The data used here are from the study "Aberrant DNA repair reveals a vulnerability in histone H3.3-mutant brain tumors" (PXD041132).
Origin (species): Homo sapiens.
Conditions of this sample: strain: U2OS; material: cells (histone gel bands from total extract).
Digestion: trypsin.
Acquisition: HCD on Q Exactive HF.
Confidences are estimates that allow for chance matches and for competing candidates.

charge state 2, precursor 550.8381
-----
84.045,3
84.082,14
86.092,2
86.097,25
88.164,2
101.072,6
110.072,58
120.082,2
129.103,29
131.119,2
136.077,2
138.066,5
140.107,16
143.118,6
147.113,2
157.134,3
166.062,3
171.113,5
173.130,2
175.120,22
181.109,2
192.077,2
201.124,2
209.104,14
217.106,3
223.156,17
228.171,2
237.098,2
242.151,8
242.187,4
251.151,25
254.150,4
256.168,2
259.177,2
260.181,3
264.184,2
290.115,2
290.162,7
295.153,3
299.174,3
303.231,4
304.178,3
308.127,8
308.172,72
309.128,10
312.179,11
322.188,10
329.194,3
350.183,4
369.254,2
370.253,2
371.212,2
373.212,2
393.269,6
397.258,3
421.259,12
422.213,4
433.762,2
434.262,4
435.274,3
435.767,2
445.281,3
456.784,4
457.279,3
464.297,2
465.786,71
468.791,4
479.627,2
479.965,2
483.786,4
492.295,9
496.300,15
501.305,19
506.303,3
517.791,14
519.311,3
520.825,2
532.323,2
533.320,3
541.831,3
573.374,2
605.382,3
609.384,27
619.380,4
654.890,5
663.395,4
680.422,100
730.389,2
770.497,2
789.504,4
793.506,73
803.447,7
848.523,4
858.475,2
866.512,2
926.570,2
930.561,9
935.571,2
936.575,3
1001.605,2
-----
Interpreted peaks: 175.120 -> y1+ +R | 312.179 -> y2+ +H | 496.300 -> y3+ +K(prop) | 609.384 -> y4+ +L | 680.422 -> y5+ +A | 793.506 -> y6+ +L | 397.258 -> y6++ | 930.561 -> y7+ +H | 465.786 -> y7++ | 1001.605 -> y8+ +A | 501.305 -> y8++ | 171.113 -> b2+ +VA | 308.172 -> b3+ +H | 421.259 -> b4+ +L | 492.295 -> b5+ +A | 605.382 -> b6+ +L | 789.504 -> b7+ +K(prop) | 295.153 -> y2-NH3+ | 663.395 -> y5-NH3+ | 290.162 -> b3-H2O+ | 143.118 -> a2+ | 464.297 -> a5+ | 541.831 -> precursor-H2O++ | 181.109 -> int. AH-CO | 209.104 -> int. AH | 223.156 -> int. HL-CO | 251.151 -> int. HL | 322.188 -> int. K(prop)H | 435.274 -> int. LK(prop)H | 86.097 -> immonium L/I | 110.072 -> immonium H
Ranking: {"VAHLALK(prop)HR": 0.90}
Error: +0.2 ppm | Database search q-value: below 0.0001 | Measured neutral mass: 1099.662 Da